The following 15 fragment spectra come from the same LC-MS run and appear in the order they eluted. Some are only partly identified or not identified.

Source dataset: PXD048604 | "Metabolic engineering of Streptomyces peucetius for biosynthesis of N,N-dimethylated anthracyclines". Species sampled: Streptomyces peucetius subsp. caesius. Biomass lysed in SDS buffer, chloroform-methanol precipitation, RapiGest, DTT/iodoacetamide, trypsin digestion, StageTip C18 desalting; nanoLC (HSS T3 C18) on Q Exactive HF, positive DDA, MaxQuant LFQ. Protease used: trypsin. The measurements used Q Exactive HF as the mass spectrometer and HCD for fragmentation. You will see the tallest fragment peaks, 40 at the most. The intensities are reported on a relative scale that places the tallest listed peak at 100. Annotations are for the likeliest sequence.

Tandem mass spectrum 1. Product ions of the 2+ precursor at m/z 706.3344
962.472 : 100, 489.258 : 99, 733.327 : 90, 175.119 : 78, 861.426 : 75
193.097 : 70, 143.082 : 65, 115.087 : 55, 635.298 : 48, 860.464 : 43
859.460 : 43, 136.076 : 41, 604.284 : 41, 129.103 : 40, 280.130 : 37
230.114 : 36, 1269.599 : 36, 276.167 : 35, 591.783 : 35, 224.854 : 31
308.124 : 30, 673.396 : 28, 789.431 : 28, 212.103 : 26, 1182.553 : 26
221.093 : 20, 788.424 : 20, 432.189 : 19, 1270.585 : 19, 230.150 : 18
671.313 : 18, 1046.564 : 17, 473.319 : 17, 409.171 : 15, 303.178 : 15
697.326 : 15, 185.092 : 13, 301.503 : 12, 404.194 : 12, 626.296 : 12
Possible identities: none found

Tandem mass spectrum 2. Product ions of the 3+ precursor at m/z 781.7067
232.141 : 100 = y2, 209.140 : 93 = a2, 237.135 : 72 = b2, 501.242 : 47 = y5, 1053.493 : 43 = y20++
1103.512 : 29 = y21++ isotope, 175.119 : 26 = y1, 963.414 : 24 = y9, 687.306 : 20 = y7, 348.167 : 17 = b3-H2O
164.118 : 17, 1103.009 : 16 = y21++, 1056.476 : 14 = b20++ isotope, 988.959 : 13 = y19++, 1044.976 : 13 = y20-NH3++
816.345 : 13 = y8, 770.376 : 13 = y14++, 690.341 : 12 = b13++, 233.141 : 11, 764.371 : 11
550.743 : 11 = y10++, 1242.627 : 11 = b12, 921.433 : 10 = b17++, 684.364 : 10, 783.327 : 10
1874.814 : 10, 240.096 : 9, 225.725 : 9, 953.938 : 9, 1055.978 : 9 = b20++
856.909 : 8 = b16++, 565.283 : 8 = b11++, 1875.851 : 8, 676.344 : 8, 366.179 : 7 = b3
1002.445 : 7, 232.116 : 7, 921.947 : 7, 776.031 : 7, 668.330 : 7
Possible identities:
1) HVEAGHGDRVAIHFEGEPGDGR selected as M+1 - near certain
Modifications: none; Calculated monoisotopic mass: 2341.0948 Da; Explained intensity: 81%; From protein: Acetyl-coenzyme A synthetase (acs, A0ABY6I953)

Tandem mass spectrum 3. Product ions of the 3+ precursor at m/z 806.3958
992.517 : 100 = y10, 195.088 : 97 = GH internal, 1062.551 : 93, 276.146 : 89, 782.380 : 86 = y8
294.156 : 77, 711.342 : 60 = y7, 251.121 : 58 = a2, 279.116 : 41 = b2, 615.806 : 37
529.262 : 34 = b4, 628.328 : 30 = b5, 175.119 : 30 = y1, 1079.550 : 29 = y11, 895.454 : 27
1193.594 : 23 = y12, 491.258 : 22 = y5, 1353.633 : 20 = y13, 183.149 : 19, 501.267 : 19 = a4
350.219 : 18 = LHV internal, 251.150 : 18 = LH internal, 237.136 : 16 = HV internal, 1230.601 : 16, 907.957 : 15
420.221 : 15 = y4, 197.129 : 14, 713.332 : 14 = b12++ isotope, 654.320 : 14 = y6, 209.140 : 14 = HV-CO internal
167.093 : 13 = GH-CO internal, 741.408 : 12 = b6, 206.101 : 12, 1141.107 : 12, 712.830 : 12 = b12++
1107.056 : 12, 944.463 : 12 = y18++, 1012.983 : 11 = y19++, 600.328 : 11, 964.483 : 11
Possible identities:
1) MFLHVLQGHC(+57.02)NSPIAGYAGTSR selected as M+1 - near certain
Modifications: carbamidomethylation on C10; Calculated monoisotopic mass: 2415.1576 Da; Explained intensity: 65%

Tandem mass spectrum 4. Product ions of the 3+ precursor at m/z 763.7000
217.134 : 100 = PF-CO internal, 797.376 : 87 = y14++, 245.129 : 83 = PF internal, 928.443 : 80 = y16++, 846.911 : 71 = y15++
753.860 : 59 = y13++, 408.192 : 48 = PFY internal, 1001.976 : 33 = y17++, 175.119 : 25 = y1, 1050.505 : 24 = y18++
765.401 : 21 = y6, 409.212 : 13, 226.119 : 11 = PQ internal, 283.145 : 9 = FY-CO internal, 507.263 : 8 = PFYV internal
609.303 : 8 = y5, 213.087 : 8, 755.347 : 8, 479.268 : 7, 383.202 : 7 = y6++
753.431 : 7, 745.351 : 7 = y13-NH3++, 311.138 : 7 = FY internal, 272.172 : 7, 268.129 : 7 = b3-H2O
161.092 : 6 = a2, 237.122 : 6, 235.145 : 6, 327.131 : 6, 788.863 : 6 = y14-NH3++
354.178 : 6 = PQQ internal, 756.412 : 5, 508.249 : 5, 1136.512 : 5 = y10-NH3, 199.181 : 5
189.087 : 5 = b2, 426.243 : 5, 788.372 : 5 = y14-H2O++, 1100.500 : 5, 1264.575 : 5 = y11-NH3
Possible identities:
1) STPFYVSPQQAMADRAEYAR selected as M+1 - near certain
Modifications: none; Calculated monoisotopic mass: 2287.0692 Da; Explained intensity: 89%; From protein: Proteasome subunit alpha (prcA, A0ABY6I2K3)

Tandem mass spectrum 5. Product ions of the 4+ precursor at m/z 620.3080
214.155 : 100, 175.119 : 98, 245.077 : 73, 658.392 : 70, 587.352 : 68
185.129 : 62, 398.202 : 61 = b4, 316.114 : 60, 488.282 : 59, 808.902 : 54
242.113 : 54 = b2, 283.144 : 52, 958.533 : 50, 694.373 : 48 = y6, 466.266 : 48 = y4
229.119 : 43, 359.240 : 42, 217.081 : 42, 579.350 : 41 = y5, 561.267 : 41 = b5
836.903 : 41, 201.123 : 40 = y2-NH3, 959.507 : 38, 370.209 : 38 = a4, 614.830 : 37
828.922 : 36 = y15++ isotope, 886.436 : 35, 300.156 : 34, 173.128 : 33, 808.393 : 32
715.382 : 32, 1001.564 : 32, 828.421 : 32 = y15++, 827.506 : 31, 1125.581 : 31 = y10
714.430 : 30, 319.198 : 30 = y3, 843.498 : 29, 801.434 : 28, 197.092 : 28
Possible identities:
1) (+57.02)-SPGVYFDSSIDKTSDKDIFTAK - long shot

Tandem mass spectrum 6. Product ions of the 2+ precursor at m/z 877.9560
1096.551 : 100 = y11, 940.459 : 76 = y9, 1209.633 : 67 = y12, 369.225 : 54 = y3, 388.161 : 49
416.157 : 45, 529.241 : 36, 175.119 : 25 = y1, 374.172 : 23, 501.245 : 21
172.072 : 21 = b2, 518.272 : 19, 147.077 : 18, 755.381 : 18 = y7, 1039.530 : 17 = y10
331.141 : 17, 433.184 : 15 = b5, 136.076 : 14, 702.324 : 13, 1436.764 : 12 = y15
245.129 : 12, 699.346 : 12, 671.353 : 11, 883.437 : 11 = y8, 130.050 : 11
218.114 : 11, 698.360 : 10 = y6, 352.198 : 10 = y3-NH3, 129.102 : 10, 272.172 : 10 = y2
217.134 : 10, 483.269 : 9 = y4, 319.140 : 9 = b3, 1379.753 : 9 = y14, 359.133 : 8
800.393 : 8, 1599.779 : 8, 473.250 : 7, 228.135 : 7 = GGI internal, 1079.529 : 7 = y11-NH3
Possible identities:
1) (+57.02)-GGFGGILGVGQGSQNPPR - toss-up

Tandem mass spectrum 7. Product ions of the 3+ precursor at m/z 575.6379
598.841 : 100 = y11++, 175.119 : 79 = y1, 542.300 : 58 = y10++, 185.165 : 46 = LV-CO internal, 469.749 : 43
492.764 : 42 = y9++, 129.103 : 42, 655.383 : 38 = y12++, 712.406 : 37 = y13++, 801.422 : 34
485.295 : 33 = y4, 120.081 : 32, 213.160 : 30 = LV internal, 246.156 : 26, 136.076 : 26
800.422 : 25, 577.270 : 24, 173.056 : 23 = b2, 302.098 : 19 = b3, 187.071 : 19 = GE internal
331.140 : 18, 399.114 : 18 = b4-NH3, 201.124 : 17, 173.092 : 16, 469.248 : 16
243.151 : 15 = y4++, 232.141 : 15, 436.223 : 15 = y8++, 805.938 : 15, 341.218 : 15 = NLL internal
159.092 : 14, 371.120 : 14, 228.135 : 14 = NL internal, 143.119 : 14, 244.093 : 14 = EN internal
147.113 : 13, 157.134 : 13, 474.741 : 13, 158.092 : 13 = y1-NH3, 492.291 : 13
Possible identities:
1) N(+0.98)GENLLVLAGEEPGRR - very likely
Modifications: deamidation on N1; Calculated monoisotopic mass: 1723.8853 Da; Explained intensity: 59%; From protein: histidine kinase (OGH68_26245, A0ABY6IC89)

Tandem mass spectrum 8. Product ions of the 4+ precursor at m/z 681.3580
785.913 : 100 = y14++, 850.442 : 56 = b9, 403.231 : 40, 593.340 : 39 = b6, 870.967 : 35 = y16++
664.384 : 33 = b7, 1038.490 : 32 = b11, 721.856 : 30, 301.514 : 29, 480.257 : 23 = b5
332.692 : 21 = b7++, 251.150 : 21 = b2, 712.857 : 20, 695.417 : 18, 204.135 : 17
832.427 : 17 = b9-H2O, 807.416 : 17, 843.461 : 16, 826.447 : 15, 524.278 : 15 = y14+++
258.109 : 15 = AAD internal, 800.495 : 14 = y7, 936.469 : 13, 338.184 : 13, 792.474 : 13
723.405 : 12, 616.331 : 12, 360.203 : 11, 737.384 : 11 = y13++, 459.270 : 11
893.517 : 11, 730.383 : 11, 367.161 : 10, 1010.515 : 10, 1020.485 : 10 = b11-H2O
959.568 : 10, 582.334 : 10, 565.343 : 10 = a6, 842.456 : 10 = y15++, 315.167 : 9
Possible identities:
1) HLTAGLAADMGLPDESRADLLGRVDK selected as M+1 - very likely
Modifications: none; Calculated monoisotopic mass: 2720.3916 Da; Explained intensity: 56%

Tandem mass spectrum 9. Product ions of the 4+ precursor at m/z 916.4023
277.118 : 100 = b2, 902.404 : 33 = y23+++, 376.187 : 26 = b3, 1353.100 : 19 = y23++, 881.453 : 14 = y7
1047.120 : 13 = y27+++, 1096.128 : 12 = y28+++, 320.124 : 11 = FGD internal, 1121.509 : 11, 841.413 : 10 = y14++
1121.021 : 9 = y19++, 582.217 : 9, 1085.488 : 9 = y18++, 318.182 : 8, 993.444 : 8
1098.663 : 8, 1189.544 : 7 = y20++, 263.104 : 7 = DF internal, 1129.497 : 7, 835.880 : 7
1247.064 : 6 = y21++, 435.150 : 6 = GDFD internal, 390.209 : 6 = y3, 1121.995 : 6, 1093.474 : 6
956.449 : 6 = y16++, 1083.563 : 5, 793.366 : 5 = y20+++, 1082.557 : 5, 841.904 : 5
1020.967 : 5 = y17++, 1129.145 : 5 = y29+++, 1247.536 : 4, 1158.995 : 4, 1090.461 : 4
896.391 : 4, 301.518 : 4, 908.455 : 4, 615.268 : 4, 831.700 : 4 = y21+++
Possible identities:
1) FEVFGDFDPDDHAEETEQRWGGTDAYKESQR selected as M+1 - very likely
Modifications: none; Calculated monoisotopic mass: 3660.5666 Da; Explained intensity: 73%

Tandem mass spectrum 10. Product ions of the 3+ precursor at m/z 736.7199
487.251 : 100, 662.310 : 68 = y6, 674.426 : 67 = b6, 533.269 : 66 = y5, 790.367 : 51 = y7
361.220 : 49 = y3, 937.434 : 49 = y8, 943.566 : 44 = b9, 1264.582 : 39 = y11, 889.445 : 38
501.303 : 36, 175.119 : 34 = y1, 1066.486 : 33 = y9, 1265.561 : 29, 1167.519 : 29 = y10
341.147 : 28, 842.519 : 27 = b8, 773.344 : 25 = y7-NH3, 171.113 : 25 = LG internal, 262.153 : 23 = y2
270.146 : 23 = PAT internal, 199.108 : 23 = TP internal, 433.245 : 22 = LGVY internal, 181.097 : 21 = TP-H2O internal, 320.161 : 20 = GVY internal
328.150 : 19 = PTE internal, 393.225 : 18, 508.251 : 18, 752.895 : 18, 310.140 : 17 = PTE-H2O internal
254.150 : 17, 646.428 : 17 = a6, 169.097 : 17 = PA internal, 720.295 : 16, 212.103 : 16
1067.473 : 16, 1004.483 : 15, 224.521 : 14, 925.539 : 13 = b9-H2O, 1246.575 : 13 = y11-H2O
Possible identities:
1) KLGVYLPATPTEFQEGDVSR selected as M+1 - near certain
Modifications: none; Calculated monoisotopic mass: 2206.1270 Da; Explained intensity: 69%

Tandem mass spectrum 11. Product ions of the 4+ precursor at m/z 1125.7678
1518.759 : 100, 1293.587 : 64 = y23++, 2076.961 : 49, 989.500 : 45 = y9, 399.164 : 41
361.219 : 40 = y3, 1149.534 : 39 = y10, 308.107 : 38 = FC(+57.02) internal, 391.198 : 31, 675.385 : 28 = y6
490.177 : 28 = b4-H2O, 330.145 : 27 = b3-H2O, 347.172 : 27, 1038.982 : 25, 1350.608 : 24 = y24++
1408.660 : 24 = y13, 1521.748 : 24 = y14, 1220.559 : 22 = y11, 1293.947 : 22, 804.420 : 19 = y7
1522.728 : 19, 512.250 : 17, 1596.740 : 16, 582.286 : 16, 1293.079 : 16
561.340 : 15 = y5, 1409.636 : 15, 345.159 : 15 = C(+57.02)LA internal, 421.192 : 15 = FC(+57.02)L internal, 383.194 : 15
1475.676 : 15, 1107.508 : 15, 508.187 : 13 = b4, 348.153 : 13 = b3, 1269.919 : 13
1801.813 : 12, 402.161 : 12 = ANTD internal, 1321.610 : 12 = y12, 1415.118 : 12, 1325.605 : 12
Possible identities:
1) EAFC(+57.02)LANTDAVDYTVKNANWHPENTDLSTAC(+57.02)GQENSISVR selected as M+2 - likely

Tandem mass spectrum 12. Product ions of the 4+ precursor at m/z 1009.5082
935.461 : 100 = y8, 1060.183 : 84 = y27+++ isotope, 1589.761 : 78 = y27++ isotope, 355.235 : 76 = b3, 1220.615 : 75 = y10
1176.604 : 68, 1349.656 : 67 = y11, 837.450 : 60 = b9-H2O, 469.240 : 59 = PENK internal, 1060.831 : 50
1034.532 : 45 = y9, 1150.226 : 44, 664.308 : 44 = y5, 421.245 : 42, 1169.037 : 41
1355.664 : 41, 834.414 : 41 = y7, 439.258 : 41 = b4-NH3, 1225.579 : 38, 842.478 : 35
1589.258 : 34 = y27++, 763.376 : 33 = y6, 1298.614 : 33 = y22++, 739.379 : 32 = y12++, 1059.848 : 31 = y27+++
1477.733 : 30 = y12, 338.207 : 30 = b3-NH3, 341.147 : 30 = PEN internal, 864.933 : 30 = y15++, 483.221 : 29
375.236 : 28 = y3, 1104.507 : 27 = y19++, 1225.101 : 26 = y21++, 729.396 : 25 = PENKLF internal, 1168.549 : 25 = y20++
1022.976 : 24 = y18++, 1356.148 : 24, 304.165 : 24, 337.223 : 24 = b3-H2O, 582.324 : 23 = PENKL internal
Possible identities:
1) QLITEGGGVPENKLFIQYNSDGGHKEWVTAVC(+57.02)ESIR selected as M+3 - likely
2) QLITEGGGVPEN(+0.98)KLFIQYNSDGGHKEWVTAVC(+57.02)ESIR selected as M+2 - long shot
Deamidation and a 13C precursor both add about 1 Da.

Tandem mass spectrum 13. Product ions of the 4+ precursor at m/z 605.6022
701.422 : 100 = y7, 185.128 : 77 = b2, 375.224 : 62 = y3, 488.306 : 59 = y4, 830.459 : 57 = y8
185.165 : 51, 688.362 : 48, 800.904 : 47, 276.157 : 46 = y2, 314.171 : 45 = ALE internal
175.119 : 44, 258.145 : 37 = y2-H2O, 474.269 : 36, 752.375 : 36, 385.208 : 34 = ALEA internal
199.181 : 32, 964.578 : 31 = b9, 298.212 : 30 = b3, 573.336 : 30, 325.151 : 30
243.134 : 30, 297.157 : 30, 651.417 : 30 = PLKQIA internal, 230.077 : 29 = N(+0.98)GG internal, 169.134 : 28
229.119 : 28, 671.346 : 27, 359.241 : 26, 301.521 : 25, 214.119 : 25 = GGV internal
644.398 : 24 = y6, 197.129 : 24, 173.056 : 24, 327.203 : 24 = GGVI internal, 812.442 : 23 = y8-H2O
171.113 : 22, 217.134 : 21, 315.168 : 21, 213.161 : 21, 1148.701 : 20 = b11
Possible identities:
1) LALEAPLKQIAVN(+0.98)GGLEGGVIVEK - very likely
Modifications: deamidation on N13; Calculated monoisotopic mass: 2418.3734 Da; Explained intensity: 52%; From protein: Chaperonin GroEL (groL, A0ABY6I7C9)

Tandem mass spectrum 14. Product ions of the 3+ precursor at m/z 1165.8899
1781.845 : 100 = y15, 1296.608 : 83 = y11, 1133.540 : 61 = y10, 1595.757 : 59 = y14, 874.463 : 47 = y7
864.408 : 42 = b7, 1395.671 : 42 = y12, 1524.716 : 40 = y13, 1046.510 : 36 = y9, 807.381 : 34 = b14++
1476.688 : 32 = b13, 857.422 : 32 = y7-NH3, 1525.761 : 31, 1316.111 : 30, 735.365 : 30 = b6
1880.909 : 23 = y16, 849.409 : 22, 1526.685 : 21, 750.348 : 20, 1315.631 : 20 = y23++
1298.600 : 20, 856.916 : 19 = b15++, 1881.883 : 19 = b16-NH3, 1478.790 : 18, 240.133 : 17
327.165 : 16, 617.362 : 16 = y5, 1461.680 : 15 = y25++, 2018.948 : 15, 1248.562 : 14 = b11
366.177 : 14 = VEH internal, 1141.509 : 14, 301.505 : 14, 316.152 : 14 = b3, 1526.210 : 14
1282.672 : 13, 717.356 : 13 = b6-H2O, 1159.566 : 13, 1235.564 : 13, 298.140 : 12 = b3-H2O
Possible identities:
1) DLSQKYEPSEAVEHVWAEVYSGDQETELVR selected as M+2 - near certain
Modifications: none; Calculated monoisotopic mass: 3492.6321 Da; Explained intensity: 74%

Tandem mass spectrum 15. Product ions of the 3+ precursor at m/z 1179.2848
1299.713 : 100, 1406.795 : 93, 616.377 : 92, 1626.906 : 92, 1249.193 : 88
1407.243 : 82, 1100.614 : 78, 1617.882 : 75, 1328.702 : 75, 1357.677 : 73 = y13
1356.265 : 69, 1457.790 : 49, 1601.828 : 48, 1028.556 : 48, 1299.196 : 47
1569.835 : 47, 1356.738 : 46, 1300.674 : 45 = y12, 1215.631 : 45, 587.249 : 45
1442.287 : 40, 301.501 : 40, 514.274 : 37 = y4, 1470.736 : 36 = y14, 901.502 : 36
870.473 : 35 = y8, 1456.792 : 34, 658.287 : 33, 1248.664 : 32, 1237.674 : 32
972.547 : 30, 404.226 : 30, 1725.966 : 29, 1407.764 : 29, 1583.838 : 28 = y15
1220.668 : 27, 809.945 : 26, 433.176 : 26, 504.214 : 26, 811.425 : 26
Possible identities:
1) ATGEQLLIDAAAEPDTLLQLIGDDSIASVVTTHR selected as M+2 - toss-up
2) ATGEQ(+0.98)LLIDAAAEPDTLLQLIGDDSIASVVTTHR selected as M+1 - long shot
3) ATGEQLLIDAAAEPDTLLQ(+0.98)LIGDDSIASVVTTHR selected as M+1 - long shot
Deamidation and a 13C precursor both add about 1 Da.